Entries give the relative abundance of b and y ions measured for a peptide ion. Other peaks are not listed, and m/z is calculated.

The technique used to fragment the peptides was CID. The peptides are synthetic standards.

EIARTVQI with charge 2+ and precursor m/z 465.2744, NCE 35
- 132.102 [200] (y1)
- 243.134 [2300] (b2)
- 260.160 [3300] (y2)
- 314.171 [300] (b3)
- 335.698 [100] (b6^2)
- 344.211 [100] (y6^2)
- 359.229 [200] (y3)
- 399.727 [9999] (b7^2)
- 400.753 [2099] (y7^2)
- 571.320 [100] (b5)
- 616.378 [400] (y5)
- 670.388 [1400] (b6)
- 687.415 [1200] (y6)
- 798.447 [1400] (b7)

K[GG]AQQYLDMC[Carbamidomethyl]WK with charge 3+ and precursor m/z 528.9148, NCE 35
- 285.653 [300] (b4^2)
- 312.635 [300] (y4^2)
- 314.182 [400] (b2)
- 333.192 [400] (y2)
- 367.185 [3000] (b5^2)
- 370.149 [900] (y5^2)
- 423.727 [9799] (b6^2)
- 426.691 [1899] (y6^2)
- 442.241 [600] (b3)
- 481.241 [1899] (b7^2)
- 493.223 [1500] (y3)
- 508.222 [800] (y7^2)
- 546.761 [900] (b8^2)
- 570.299 [1500] (b4)
- 572.252 [300] (y8^2)
- 624.263 [1899] (y4)
- 626.776 [500] (b9^2)
- 636.281 [300] (y9^2)
- 719.816 [1000] (b10^2)
- 733.363 [2300] (b5)
- 739.290 [9999] (y5)
- 846.447 [400] (b6)
- 852.374 [2800] (y6)
- 961.474 [100] (b7)
- 1015.438 [200] (y7)

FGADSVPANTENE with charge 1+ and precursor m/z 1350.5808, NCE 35
- 606.237 [100] (y5)
- 774.326 [9999] (y7)
- 859.394 [200] (b9)
- 873.395 [400] (y8)
- 960.427 [500] (y9)
- 1089.485 [200] (b11)
- 1203.512 [500] (y12)